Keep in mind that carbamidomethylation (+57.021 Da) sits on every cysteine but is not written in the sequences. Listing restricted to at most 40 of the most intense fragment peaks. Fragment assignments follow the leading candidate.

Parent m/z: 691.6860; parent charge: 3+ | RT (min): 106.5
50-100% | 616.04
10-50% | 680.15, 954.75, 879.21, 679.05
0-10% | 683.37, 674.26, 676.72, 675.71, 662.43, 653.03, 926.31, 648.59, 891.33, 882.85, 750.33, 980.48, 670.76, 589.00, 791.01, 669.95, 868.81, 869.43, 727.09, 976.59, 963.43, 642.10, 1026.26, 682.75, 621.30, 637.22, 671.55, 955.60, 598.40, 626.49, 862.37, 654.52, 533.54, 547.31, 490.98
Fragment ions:
621.30: y5
662.43: b11 2+
750.33: y6
791.01: b13 2+
879.21: y7
954.75: b16 2+
Candidate: YEILHLPNLTEEQRNGF (99%)
PTMs: none
Molecular formula: C93H141N25O29
Precursor mass error: +1.7 ppm
Matched intensity: 13%
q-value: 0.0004
Source protein: Immunoglobulin G-binding protein A (spa, P38507)
Neutral mass: 2072.036 Da

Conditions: Species: Homo sapiens. Experimental condition: method: Orbitrap Fusion Lumos, chymotrypsin digest, CID. Digestion enzyme: chymotrypsin. Precursors were fragmented using CID. Expect fragment mass errors of up to 0.5 m/z.